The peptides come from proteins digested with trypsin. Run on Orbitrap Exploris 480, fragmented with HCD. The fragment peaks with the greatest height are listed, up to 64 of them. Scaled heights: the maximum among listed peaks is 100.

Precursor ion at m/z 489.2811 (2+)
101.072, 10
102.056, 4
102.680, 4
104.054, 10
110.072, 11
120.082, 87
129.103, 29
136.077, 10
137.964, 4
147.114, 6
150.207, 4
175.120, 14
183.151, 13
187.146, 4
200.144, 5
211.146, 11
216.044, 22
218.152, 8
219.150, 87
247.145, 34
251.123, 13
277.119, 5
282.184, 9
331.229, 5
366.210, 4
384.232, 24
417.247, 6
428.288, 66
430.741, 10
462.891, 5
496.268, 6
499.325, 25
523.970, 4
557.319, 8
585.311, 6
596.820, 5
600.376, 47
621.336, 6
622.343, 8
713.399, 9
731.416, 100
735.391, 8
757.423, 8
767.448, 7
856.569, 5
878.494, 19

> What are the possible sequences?
VFMTAPLAK (confidence 99%)

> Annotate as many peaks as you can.
104.054: immonium M, 120.082: immonium F, 129.103: y1-H2O, 147.114: y1, 183.151: int(PL-CO), 211.146: int(PL), 218.152: y2, 219.150: a2, 247.145: b2, 282.184: int(APL), 366.210: y7^2, 428.288: y4, 430.741: y8-H2O^2, 499.325: y5, 600.376: y6, 713.399: y7-H2O, 731.416: y7, 878.494: y8

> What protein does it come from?
Uncharacterized ArCR, COG2043 (DEACI_1328, A0A8S0Y2D8), residues 124 to 132.

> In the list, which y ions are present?
y1, y2, y4, y5, y6, y7 and y8.

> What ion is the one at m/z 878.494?
The peak at m/z 878.494 is y8: the last 8 residues (FMTAPLAK), charge 1+.